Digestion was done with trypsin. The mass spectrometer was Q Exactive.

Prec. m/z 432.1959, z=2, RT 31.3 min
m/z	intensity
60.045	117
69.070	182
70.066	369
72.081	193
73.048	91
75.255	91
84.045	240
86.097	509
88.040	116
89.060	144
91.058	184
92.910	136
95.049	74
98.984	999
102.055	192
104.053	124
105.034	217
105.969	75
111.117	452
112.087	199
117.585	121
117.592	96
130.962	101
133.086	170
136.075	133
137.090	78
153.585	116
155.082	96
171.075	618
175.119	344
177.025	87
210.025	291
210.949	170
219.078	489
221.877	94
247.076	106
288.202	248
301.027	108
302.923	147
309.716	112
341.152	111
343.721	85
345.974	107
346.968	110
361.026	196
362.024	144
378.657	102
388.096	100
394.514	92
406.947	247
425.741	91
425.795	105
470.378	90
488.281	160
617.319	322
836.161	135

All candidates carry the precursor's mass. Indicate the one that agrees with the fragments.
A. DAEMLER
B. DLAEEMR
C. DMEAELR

Answer: C, DMEAELR. Matched fragment ions of the b and y series: 1 for A, 1 for B and 5 for C.

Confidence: strong, 90%
Fragment assignments: imm L/I at 86.097; a2 at 219.078; y1 at 175.119; y5 at 617.319; y2 at 288.202; imm E-H2O at 84.045; imm R-NH3 at 112.087; imm E at 102.055; y4 at 488.281; imm M at 104.053; a1 at 88.040; b2 at 247.076